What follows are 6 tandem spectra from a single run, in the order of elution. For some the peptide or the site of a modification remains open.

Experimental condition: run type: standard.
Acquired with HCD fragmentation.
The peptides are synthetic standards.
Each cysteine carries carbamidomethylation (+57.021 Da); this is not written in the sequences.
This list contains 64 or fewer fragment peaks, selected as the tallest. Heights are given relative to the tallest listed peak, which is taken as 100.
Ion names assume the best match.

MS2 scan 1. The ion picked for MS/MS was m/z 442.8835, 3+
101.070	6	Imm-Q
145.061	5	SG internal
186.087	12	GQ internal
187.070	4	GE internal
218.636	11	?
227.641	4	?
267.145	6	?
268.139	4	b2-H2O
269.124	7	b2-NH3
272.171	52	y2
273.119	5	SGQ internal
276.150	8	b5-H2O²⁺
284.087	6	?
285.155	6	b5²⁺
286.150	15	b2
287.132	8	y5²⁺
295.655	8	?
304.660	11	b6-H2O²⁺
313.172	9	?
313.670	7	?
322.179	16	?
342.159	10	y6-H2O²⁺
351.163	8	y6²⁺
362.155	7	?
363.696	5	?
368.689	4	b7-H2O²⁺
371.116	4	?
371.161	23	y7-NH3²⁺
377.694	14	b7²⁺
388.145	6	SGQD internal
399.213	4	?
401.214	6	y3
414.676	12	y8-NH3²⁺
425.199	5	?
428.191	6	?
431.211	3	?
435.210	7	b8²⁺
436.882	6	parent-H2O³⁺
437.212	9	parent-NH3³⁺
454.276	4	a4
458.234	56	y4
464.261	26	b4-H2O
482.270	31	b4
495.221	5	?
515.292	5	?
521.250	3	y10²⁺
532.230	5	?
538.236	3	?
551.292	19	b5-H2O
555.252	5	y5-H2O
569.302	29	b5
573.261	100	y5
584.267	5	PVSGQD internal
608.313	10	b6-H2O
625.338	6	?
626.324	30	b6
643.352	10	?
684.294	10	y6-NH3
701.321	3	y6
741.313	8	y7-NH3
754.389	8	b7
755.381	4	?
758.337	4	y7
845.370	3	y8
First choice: ERPVSGQDGEPR
Confidence: confident
Precursor mass error: -2.8 ppm | Backbone bonds with an ion: 8 of 11

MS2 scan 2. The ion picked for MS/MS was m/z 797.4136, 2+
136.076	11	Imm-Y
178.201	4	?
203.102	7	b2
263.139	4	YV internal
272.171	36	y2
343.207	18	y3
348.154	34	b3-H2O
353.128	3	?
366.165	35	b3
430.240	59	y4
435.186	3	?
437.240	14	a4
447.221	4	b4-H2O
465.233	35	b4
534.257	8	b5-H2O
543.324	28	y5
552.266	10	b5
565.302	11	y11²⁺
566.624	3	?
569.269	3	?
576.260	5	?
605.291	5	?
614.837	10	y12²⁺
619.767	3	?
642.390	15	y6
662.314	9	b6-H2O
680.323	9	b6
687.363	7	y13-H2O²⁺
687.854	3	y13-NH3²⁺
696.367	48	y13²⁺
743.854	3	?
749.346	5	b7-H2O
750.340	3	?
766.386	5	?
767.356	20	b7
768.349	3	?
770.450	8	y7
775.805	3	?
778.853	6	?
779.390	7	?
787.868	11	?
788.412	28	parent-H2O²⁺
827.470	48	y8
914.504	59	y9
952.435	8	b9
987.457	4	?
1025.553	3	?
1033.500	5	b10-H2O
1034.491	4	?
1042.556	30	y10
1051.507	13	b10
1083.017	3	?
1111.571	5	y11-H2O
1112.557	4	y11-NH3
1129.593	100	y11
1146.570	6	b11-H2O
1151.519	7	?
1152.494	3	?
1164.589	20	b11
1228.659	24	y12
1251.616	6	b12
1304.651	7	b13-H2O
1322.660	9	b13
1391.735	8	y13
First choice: TTYVSQSGQVISAPR
Confidence: confident
Precursor mass error: -2.0 ppm | Backbone bonds with an ion: 12 of 14

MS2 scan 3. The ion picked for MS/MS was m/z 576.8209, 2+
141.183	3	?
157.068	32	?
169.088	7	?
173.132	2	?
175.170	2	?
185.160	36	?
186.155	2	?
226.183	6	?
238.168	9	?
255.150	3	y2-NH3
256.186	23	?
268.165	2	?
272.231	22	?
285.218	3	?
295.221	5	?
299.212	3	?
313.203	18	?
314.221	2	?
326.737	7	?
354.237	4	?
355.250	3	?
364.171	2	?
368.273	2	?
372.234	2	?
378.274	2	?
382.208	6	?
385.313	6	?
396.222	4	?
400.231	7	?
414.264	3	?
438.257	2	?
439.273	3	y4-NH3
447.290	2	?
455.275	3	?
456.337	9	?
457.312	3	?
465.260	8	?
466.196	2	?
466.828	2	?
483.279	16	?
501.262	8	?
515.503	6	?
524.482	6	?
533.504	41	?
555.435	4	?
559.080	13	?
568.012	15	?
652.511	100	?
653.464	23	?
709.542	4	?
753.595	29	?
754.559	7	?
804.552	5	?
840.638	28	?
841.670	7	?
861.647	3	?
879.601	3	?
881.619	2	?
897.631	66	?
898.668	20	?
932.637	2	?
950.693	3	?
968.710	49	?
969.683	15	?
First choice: SPAGSTPVAIPR
Confidence: tentative

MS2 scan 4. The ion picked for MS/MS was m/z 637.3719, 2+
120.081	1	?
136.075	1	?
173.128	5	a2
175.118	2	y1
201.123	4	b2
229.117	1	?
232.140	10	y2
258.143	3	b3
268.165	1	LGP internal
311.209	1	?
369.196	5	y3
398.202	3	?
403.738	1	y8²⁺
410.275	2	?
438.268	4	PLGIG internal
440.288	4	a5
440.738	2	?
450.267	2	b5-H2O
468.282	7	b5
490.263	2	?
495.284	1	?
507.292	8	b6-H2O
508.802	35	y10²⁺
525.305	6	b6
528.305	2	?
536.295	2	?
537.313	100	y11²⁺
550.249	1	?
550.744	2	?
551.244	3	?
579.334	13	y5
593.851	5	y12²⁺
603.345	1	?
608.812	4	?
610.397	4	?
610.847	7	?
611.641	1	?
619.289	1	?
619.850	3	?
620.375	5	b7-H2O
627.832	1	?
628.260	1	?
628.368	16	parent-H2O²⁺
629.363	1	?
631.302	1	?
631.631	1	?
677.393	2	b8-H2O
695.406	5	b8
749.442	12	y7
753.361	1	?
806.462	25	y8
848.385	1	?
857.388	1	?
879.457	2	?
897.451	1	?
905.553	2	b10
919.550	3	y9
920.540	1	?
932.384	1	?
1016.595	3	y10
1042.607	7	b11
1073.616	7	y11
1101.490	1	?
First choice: SLGPLGIGPLHGR
Confidence: confident
Precursor mass error: -0.8 ppm | Backbone bonds with an ion: 10 of 12

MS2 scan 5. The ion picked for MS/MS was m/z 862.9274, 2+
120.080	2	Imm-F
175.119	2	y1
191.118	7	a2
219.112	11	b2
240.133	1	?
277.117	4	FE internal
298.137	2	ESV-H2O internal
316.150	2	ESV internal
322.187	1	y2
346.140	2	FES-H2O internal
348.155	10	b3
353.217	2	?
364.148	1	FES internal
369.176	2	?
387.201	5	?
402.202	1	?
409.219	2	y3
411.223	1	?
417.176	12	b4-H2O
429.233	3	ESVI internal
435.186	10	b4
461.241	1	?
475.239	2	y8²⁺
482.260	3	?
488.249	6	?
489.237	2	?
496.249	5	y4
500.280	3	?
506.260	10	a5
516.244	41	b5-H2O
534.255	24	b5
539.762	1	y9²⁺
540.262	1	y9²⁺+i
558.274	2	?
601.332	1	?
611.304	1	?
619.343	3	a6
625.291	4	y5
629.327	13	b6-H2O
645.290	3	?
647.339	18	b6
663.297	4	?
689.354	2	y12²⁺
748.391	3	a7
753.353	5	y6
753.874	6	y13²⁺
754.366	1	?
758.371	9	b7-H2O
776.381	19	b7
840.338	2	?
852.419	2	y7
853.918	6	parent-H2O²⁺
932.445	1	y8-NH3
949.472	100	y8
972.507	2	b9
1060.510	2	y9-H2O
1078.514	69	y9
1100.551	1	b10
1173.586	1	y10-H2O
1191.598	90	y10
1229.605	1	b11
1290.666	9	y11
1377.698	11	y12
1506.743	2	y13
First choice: AFESVIEPVQESSFR
Confidence: confident
Precursor mass error: -0.9 ppm | Backbone bonds with an ion: 13 of 14

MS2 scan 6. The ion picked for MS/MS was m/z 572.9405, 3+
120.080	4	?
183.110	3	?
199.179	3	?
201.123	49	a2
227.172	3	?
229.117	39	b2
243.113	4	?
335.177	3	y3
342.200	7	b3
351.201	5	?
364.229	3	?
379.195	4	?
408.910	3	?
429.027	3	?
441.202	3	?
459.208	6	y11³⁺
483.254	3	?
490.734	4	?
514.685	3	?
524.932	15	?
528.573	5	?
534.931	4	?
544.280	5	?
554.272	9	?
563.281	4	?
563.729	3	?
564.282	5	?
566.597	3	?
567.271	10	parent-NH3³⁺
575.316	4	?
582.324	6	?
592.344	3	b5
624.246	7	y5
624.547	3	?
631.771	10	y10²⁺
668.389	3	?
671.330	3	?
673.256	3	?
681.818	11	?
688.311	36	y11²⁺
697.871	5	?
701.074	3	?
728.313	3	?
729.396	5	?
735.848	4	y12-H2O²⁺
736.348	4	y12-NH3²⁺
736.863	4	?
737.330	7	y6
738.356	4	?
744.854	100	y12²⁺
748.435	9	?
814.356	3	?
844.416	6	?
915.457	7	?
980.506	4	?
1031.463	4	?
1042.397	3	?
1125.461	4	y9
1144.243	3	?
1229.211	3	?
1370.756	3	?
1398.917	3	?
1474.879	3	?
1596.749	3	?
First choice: DLLLHMQELCEGMK
Confidence: confident
Precursor mass error: -2.8 ppm | Backbone bonds with an ion: 7 of 13